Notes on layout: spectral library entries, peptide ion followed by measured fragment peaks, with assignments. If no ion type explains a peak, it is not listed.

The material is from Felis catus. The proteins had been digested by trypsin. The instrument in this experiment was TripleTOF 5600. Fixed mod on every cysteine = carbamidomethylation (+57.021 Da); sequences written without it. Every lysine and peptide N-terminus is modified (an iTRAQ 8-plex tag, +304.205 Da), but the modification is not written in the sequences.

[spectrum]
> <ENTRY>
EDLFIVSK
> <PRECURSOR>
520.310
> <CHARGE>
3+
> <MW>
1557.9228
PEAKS
922.510, int 5 "b5"
809.429, int 38 "b4"
662.362, int 59 "b3"
637.412, int 15 "y3"
634.361, int 7 "a3"
549.278, int 100 "b2"
538.344, int 36 "y2"
451.314, int 32 "y1"
434.250, int 20 "b1"
406.261, int 9 "a1"
305.209, int 12 "cleaved tag"
Match probability: 99%

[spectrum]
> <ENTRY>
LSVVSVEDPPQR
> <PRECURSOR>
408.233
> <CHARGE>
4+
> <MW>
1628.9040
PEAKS
772.480, int 7 "b5-H2O"
741.352, int 3 "y6"
604.400, int 9 "b3"
586.390, int 9 "b3-H2O"
576.395, int 3 "a3"
505.337, int 13 "b2"
497.283, int 100 "y4"
487.311, int 33 "b2-H2O"
477.339, int 4 "a2"
418.302, int 16 "b1"
400.233, int 40 "y3"
390.305, int 4 "a1"
383.196, int 8 "y3-NH3"
303.181, int 7 "y2"
286.148, int 7 "y2-NH3"
229.121, int 3 "internal VE"
226.120, int 16 "internal PQ"
187.108, int 18 "internal SV"
175.120, int 26 "y1"
169.099, int 5 "internal SV-H2O"
159.112, int 42 "internal SV-CO"
Match probability: 99%